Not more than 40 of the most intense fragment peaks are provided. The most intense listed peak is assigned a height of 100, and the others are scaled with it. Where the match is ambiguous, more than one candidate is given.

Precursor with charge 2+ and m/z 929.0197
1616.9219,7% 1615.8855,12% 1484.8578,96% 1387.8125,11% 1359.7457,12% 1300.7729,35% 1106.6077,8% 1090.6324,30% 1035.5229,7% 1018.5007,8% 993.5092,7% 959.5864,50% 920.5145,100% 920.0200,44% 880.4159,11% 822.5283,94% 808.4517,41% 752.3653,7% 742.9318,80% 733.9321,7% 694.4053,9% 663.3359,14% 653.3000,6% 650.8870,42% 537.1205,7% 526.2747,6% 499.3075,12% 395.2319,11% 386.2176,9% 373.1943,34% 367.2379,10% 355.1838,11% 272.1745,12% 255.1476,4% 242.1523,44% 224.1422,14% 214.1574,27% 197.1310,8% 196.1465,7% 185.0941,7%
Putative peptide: QLMPSPIMHPLILNPR
Match probability: 0.99
PTMs: none | Formula: C84H141N23O20S2 | Precursor error: +4.5 ppm | Intensity explained: 91% | Protein's organism: Homo sapiens | Observed mass: 1856.025 Da
Ions assigned: 920.5145 is precursor-NH3(2+); 1484.8578 is y13; 822.5283 is y7; 742.9318 is y13(2+); 959.5864 is y8; 920.0200 is precursor-H2O(2+); 242.1523 is b2; 650.8870 is y11(2+); 808.4517 is y14(2+); 1300.7729 is y11; 373.1943 is b3; 1090.6324 is y9; 214.1574 is a2; 224.1422 is b2-H2O; 663.3359 is int(PSPIMH); 272.1745 is y2; 499.3075 is y4; 1615.8855 is y14; 1387.8125 is y12; 355.1838 is b3-H2O; 395.2319 is int(PSPI); 386.2176 is y3; 694.4053 is y12(2+); 1018.5007 is b9-NH3; 733.9321 is y13-H2O(2+); 185.0941 is int(PS); 1035.5229 is b9; 526.2747 is int(PSPIM); 255.1476 is y2-NH3

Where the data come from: Organism of origin: Homo sapiens. Frag. method: HCD.